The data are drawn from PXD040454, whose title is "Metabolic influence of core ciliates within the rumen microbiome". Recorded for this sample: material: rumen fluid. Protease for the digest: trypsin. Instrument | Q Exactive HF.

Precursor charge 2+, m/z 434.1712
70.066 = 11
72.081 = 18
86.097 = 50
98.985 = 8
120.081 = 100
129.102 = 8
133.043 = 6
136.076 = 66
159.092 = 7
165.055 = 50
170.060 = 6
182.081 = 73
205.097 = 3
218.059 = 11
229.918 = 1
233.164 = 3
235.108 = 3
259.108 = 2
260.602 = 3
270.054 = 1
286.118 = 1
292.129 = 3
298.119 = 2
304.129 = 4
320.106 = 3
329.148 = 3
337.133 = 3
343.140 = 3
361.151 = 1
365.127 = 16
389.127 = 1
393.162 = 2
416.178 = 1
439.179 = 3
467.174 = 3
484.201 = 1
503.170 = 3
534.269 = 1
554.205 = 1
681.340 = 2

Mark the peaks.
y1+ 182.081
y2+ 329.148
y3+ 416.178
b2+ 218.059
b3+ 365.127
a1+ 133.043
a3+ 337.133
internal GF 205.097
internal FS 235.108
internal GFS 292.129
immonium F 120.081
immonium Y 136.076

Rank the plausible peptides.
- C[Carbamidomethyl]GFSSFY [0.90]

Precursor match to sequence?
Computed m/z 434.1707, giving +1.1 ppm error.

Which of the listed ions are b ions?
b2 and b3.

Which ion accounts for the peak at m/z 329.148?
The ion observed at m/z 329.148 is y2+. It represents the last 2 residues (FY), charge 1+.

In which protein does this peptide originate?
Uncharacterized protein (A0A452DV01), residues 67 to 73 (other genes whose proteins hold it: 3).